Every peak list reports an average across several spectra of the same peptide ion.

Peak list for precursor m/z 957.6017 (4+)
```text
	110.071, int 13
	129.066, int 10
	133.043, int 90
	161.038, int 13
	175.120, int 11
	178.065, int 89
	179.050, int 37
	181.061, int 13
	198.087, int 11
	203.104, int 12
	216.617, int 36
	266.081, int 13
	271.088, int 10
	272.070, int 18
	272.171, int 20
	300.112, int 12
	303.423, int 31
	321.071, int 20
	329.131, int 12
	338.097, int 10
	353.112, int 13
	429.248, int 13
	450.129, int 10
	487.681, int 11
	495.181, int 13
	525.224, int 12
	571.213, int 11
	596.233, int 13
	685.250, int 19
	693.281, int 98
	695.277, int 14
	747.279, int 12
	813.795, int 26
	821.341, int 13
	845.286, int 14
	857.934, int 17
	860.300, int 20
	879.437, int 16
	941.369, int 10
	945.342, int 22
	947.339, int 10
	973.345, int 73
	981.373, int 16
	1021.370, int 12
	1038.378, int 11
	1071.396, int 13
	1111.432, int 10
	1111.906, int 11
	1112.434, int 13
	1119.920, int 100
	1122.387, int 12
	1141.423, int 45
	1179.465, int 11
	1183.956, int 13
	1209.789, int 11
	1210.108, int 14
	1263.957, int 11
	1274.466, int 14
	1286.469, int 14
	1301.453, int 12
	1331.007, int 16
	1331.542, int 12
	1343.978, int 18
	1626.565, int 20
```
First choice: C[+39.9949]RPQC[+57.0215]C[+57.0215]QPAC[+57.0215]C[+57.0215]QPTC[+57.0215]C[+57.0215]RPSC[+57.0215]C[+57.0215]ETTC[+57.0215]C[+57.0215]HPR
Match confidence: good
Calculated monoisotopic mass: 3826.3777 Da
Bonds covered: 12 of 28
Stretches of unproven order: C1-R2, P3-Q4, P8-A9, T14-H27
Peak annotations: y1 at 175.120; y2 at 272.171; y16^2 at 1071.396; y17^2 at 1119.920; y18^2 at 1183.956; y19^2 at 1263.957; y20^2 at 1343.978; b2 at 300.112; b4 at 525.224; b5 at 685.250; b6 at 845.286; b7 at 973.345; b9 at 1141.423; b9^2 at 571.213; b10 at 1301.453; y17-17^2 at 1111.432; a7 at 945.342; internal-PAC[+57.0215] at 329.131; imm(H) at 110.071; imm(C(cam)) at 133.043

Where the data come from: Taxon: Escherichia coli. Note that fragmentation was by HCD.